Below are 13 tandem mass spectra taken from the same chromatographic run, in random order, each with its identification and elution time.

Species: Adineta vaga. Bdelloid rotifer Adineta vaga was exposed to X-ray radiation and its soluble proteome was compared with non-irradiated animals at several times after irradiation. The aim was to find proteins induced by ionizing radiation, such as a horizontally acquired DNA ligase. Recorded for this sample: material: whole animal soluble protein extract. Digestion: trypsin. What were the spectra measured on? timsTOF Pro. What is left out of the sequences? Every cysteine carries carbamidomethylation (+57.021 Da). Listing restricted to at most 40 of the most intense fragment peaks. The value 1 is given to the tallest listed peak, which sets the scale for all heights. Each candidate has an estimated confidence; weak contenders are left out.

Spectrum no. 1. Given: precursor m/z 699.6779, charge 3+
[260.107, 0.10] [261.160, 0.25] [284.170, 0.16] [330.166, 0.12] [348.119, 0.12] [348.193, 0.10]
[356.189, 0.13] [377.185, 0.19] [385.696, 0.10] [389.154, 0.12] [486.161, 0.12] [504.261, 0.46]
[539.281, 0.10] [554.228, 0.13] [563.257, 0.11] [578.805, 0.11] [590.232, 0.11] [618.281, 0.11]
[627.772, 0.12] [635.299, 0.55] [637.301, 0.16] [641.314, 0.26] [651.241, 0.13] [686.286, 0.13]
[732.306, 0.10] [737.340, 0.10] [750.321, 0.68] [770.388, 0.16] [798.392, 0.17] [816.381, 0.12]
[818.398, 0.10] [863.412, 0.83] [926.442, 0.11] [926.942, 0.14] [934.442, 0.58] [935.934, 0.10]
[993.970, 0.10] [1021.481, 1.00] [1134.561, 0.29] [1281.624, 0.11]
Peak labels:
| m/z | ion |
|---|---|
| 284.170 | y2 |
| 504.261 | y4 |
| 635.299 | y5 |
| 750.321 | y6 |
| 863.412 | y7 |
| 934.442 | y8 |
| 1021.481 | y9 |
| 1134.561 | y10 |
| 1281.624 | y11 |
| 641.314 | y11++ |
| 356.189 | b3 |
| 816.381 | b7 |
| 618.281 | y5-NH3 |
| 732.306 | y6-H2O |
| 926.442 | y16-H2O++ |
| 926.942 | y16-NH3++ |
| 686.286 | b6-NH3 |
| 798.392 | b7-H2O |
| 260.107 | internal QM |
| 261.160 | internal IF |
| 330.166 | internal ESI |
| 348.119 | internal MES |
| 348.193 | internal SIF |
Match: LNQMESIFLSALDMYGHK 0.99
RT: 92.3 min

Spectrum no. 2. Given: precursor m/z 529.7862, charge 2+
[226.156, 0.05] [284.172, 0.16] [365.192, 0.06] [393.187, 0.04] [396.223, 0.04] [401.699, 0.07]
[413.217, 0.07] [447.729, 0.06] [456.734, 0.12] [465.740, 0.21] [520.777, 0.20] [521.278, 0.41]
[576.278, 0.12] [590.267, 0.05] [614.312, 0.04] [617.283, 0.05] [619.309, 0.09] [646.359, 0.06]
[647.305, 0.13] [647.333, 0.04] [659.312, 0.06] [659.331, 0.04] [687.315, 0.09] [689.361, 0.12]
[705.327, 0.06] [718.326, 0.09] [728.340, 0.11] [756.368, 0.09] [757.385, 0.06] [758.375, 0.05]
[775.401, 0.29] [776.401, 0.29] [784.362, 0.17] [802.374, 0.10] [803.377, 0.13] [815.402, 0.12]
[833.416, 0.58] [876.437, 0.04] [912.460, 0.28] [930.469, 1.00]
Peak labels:
| m/z | ion |
|---|---|
| 284.172 | y2 |
| 413.217 | y3 |
| 576.278 | y4 |
| 689.361 | y5 |
| 776.401 | y6 |
| 833.416 | y7 |
| 930.469 | y8 |
| 465.740 | y8++ |
| 226.156 | b2 |
| 646.359 | b6 |
| 775.401 | b7 |
| 912.460 | b8 |
| 456.734 | b8++ |
| 815.402 | y7-H2O |
| 757.385 | b7-H2O |
| 758.375 | b7-NH3 |
| 447.729 | b8-H2O++ |
| 520.777 | prec-H2O++ |
| 521.278 | prec-NH3++ |
| 647.305 | internal PGSLYE |
Match: KPGSLYEHK 0.99
RT: 2.0 min

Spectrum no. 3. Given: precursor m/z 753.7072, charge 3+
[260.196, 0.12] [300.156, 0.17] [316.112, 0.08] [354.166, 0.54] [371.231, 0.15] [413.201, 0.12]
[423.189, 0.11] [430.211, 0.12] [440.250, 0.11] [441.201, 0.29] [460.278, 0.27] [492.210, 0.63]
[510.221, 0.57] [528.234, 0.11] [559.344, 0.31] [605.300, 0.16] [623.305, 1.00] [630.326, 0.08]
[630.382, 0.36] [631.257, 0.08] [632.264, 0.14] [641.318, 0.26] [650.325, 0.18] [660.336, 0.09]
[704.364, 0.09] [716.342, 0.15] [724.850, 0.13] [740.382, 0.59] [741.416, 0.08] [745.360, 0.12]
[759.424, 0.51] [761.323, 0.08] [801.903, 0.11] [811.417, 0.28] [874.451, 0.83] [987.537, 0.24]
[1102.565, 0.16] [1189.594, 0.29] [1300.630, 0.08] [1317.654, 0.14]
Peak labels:
| m/z | ion |
|---|---|
| 260.196 | y2 |
| 460.278 | y4 |
| 559.344 | y5 |
| 630.382 | y6 |
| 759.424 | y7 |
| 874.451 | y8 |
| 987.537 | y9 |
| 1102.565 | y10 |
| 1189.594 | y11 |
| 1317.654 | y12 |
| 724.850 | y13++ |
| 354.166 | b3 |
| 441.201 | b4 |
| 528.234 | b5 |
| 641.318 | b6 |
| 740.382 | b7 |
| 811.417 | b8 |
| 371.231 | y3-H2O |
| 741.416 | y7-H2O |
| 1300.630 | y12-NH3 |
| 650.325 | y12-H2O++ |
| 716.342 | y13-NH3++ |
| 423.189 | b4-H2O |
| 510.221 | b5-H2O |
| 623.305 | b6-H2O |
| 413.201 | a4 |
| 300.156 | internal EAV |
| 316.112 | internal DEA |
| 430.211 | internal VAMQ |
Match: [-17.0265]-QLESSIVAMQSDLDEAVAELK 0.99
RT: 100.1 min

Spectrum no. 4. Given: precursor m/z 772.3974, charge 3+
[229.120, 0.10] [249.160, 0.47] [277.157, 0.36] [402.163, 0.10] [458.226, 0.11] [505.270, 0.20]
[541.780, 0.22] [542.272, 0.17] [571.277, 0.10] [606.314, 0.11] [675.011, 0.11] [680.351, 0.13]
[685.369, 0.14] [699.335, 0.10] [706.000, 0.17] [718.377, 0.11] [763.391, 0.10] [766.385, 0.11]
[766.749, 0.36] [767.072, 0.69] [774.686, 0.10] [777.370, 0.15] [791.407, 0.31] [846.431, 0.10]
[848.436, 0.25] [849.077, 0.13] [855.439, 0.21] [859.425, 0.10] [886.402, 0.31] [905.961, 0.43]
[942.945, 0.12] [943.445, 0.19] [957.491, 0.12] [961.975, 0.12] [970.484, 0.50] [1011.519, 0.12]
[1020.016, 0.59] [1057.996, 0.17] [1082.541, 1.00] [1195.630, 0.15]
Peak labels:
| m/z | ion |
|---|---|
| 685.369 | y5 |
| 848.436 | y6 |
| 1082.541 | y8 |
| 541.780 | y8++ |
| 1195.630 | y9 |
| 855.439 | y14++ |
| 905.961 | y15++ |
| 970.484 | y16++ |
| 1020.016 | y17++ |
| 680.351 | y17+++ |
| 277.157 | b2 |
| 505.270 | b4 |
| 606.314 | b5 |
| 791.407 | b7 |
| 846.431 | y14-H2O++ |
| 961.975 | y16-NH3++ |
| 1011.519 | y17-NH3++ |
| 249.160 | a2 |
| 766.385 | prec-H2O+++ |
| 229.120 | internal VE |
| 402.163 | internal TQGD |
| 458.226 | internal VETQ |
Match: YIVETQGDTLLPHYYALYR 0.99
RT: 71.8 min

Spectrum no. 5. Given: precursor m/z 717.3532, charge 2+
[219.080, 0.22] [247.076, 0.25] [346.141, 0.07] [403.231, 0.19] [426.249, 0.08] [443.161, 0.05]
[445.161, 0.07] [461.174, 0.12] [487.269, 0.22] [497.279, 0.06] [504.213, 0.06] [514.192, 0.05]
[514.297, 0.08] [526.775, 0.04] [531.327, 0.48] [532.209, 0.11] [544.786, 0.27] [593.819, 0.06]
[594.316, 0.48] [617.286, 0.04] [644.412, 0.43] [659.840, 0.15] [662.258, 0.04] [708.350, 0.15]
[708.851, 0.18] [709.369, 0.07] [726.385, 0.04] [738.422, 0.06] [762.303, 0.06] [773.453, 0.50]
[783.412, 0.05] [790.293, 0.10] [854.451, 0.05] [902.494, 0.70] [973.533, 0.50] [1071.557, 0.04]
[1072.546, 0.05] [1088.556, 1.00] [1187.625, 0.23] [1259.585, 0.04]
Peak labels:
| m/z | ion |
|---|---|
| 403.231 | y3 |
| 531.327 | y4 |
| 644.412 | y5 |
| 773.453 | y6 |
| 902.494 | y7 |
| 973.533 | y8 |
| 487.269 | y8++ |
| 1088.556 | y9 |
| 544.786 | y9++ |
| 1187.625 | y10 |
| 594.316 | y10++ |
| 659.840 | y11++ |
| 247.076 | b2 |
| 346.141 | b3 |
| 461.174 | b4 |
| 532.209 | b5 |
| 790.293 | b7 |
| 1259.585 | b11 |
| 514.297 | y4-NH3 |
| 443.161 | b4-H2O |
| 514.192 | b5-H2O |
| 219.080 | a2 |
| 504.213 | a5 |
| 762.303 | a7 |
| 708.350 | prec-H2O++ |
| 445.161 | internal DAEE |
| 708.851 | prec-H2O++ M+1 |
Match: DMVDAEEIKLDR 0.99
RT: 46.8 min

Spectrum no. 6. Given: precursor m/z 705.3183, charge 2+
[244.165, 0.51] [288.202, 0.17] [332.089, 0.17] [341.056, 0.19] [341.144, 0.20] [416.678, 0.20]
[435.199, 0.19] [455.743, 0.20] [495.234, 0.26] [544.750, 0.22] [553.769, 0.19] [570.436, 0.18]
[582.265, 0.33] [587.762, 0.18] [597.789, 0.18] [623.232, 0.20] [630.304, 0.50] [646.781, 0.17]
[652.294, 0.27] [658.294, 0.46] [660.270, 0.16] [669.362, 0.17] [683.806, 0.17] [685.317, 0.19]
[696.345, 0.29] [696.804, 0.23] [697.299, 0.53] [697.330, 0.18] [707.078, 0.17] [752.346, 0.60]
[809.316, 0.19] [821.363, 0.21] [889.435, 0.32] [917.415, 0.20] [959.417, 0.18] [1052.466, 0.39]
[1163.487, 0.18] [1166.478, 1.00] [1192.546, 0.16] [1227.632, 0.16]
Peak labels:
| m/z | ion |
|---|---|
| 244.165 | y2 |
| 752.346 | y6 |
| 1052.466 | y8 |
| 495.234 | b4 |
| 658.294 | b5 |
| 821.363 | b6 |
| 1166.478 | b9 |
| 1163.487 | y9-NH3 |
| 341.144 | b3-NH3 |
| 630.304 | a5 |
| 696.804 | prec-NH3++ |
Match: TQQHYYETDPK 0.99
RT: 8.0 min

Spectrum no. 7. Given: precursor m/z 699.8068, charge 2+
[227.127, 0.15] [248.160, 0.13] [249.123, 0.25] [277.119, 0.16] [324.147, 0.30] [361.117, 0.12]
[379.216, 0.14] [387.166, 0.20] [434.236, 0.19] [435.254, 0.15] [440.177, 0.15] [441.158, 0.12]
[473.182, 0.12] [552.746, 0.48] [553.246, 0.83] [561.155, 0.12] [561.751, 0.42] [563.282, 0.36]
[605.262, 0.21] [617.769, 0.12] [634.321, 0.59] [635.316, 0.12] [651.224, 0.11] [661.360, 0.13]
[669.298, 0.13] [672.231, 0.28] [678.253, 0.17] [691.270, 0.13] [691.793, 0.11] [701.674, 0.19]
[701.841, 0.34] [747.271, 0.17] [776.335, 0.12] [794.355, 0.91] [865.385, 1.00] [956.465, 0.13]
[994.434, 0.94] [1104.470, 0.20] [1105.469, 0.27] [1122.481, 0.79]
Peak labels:
| m/z | ion |
|---|---|
| 248.160 | y2 |
| 434.236 | y3 |
| 563.282 | y4 |
| 634.321 | y5 |
| 794.355 | y6 |
| 865.385 | y7 |
| 994.434 | y8 |
| 1122.481 | y9 |
| 561.751 | y9++ |
| 277.119 | b2 |
| 605.262 | b5 |
| 776.335 | y6-H2O |
| 1104.470 | y9-H2O |
| 1105.469 | y9-NH3 |
| 552.746 | y9-H2O++ |
| 387.166 | b3-H2O |
| 747.271 | b6-H2O |
| 249.123 | a2 |
| 361.117 | internal EAC |
Match: FEQEACAEWTK 0.99
RT: 32.7 min

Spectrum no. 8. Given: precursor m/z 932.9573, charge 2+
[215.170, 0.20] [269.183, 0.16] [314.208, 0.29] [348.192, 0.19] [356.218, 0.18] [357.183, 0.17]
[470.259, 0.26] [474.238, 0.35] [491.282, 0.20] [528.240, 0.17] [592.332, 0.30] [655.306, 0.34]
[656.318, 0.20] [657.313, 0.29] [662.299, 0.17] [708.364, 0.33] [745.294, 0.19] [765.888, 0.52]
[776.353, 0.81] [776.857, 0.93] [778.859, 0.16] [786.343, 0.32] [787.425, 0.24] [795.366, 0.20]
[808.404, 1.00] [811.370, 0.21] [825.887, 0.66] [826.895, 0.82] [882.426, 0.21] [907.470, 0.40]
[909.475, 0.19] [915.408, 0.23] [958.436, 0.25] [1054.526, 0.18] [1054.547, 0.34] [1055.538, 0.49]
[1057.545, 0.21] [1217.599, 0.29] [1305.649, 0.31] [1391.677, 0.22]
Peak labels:
| m/z | ion |
|---|---|
| 491.282 | y4 |
| 592.332 | y5 |
| 808.404 | y7 |
| 907.470 | y8 |
| 1054.547 | y9 |
| 1217.599 | y10 |
| 1391.677 | y12 |
| 776.353 | y13++ |
| 825.887 | y14++ |
| 882.426 | y15++ |
| 314.208 | b3 |
| 474.238 | b4 |
| 811.370 | b7 |
| 958.436 | b8 |
| 348.192 | internal FVT |
| 776.857 | y13++ M+1 |
Match: TLVCSSYFVTDTDTKK 0.99
RT: 43.2 min

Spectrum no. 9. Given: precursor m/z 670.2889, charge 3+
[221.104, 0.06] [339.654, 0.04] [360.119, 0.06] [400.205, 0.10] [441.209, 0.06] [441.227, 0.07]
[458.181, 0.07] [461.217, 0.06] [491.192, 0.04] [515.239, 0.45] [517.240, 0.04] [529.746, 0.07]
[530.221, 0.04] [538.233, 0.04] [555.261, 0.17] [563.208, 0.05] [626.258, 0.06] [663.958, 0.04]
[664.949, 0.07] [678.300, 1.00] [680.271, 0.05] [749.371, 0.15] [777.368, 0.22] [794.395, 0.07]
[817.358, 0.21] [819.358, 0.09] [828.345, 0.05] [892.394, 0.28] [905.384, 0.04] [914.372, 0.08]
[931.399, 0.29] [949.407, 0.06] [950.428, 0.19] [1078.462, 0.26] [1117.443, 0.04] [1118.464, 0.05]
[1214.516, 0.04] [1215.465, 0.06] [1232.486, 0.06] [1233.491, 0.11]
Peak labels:
| m/z | ion |
|---|---|
| 441.209 | y3 |
| 555.261 | y4 |
| 817.358 | y6 |
| 931.399 | y7 |
| 1117.443 | y9 |
| 1232.486 | y10 |
| 400.205 | b3 |
| 515.239 | b4 |
| 678.300 | b5 |
| 339.654 | b5++ |
| 777.368 | b6 |
| 892.394 | b7 |
| 949.407 | b8 |
| 1078.462 | b9 |
| 538.233 | y4-NH3 |
| 914.372 | y7-NH3 |
| 1215.465 | y10-NH3 |
| 749.371 | a6 |
| 491.192 | internal NFDN |
Match: GRWDYVDGENFDNYMK 0.99
RT: 60.5 min

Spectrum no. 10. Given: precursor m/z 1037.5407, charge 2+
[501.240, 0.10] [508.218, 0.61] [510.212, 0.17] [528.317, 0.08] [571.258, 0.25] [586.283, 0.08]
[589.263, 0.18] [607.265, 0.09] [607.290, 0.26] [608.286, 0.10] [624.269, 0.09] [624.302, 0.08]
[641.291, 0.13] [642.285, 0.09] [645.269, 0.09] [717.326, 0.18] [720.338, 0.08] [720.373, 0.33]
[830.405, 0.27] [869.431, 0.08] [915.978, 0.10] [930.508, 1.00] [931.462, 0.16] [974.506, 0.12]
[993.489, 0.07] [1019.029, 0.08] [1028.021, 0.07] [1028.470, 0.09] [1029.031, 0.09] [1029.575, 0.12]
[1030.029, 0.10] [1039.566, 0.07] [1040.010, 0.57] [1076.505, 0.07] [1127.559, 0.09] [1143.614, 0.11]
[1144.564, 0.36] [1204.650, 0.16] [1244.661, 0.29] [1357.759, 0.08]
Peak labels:
| m/z | ion |
|---|---|
| 508.218 | y4 |
| 607.290 | y5 |
| 720.373 | y6 |
| 930.508 | y8 |
| 1029.575 | y9 |
| 1143.614 | y10 |
| 1244.661 | y11 |
| 1357.759 | y12 |
| 589.263 | b5 |
| 717.326 | b6 |
| 830.405 | b7 |
| 931.462 | b8 |
| 1144.564 | b10 |
| 571.258 | b5-H2O |
| 1028.470 | b9-NH3 |
| 1127.559 | b10-NH3 |
| 1029.031 | prec-NH3++ |
Match: MIQSEQLTNVPLLVSCNK 0.99
RT: 70.7 min

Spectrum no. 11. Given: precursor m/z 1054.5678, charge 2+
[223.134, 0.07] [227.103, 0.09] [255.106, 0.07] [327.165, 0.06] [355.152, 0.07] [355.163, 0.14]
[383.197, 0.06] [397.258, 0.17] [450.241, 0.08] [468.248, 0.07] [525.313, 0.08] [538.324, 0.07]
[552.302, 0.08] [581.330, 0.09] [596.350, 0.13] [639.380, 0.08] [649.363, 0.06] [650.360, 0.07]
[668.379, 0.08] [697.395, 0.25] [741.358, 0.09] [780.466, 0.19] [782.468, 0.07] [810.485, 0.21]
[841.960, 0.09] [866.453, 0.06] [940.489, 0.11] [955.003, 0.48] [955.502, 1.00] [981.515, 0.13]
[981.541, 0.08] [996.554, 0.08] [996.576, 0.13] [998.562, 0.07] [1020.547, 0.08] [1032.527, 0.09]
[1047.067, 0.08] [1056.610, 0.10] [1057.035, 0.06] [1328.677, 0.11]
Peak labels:
| m/z | ion |
|---|---|
| 397.258 | y3 |
| 525.313 | y4 |
| 596.350 | y5 |
| 697.395 | y6 |
| 810.485 | y7 |
| 996.554 | y8 |
| 1328.677 | y11 |
| 841.960 | y14++ |
| 955.003 | y16++ |
| 780.466 | b7 |
| 940.489 | b8 |
| 981.515 | b17++ |
| 649.363 | b6-H2O |
| 650.360 | b6-NH3 |
| 227.103 | internal PE |
| 355.163 | internal PEQ |
| 468.248 | internal PEQI |
| 581.330 | internal PEQII |
| 741.358 | internal PEQIIC |
| 955.502 | y16++ M+1 |
Match: AKPEQIICTAWLTAQHLK 0.99
RT: 67.9 min

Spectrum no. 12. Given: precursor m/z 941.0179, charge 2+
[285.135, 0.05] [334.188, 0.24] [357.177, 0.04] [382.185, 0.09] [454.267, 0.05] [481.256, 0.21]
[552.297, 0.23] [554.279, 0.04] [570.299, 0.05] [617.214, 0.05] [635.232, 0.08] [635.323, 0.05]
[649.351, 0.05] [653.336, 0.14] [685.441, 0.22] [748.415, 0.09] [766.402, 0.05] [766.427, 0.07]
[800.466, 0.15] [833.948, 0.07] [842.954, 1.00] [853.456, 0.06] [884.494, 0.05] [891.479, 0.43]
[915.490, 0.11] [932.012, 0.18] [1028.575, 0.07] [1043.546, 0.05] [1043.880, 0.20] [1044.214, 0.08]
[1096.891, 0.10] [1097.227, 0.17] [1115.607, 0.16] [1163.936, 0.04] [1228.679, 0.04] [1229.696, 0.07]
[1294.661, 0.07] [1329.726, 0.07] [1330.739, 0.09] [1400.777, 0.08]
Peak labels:
| m/z | ion |
|---|---|
| 685.441 | y6 |
| 800.466 | y7 |
| 915.490 | y8 |
| 1028.575 | y9 |
| 1115.607 | y10 |
| 1228.679 | y11 |
| 1329.726 | y12 |
| 1400.777 | y13 |
| 842.954 | y15++ |
| 891.479 | y16++ |
| 334.188 | b3 |
| 481.256 | b4 |
| 552.297 | b5 |
| 653.336 | b6 |
| 766.427 | b7 |
| 853.456 | b8 |
| 833.948 | y15-H2O++ |
| 635.323 | b6-H2O |
| 748.415 | b7-H2O |
| 932.012 | prec-H2O++ |
| 285.135 | internal HF |
| 382.185 | internal PHF |
| 1330.739 | y12 M+1 |
Match: VPHFATLSIDDQVALVR 0.99
RT: 69.2 min

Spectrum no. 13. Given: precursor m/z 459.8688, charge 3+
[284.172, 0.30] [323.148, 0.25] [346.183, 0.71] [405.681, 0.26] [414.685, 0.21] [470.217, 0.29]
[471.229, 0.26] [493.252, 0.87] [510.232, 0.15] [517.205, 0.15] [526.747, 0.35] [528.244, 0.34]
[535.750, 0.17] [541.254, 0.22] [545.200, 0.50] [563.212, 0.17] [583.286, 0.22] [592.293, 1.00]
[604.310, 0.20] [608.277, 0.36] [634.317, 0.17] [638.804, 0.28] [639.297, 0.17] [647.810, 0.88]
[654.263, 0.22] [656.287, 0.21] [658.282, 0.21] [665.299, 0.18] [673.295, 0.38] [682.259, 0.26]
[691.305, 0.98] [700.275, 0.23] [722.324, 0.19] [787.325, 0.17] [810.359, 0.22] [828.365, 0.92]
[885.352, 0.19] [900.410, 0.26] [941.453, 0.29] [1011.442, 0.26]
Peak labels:
| m/z | ion |
|---|---|
| 346.183 | y3 |
| 493.252 | y4 |
| 608.277 | y5 |
| 665.299 | y6 |
| 722.324 | y7 |
| 323.148 | b3 |
| 470.217 | b4 |
| 541.254 | b5 |
| 656.287 | b6 |
| 885.352 | b9 |
Match: ANHFADGGDFGNR 0.99
RT: 19.0 min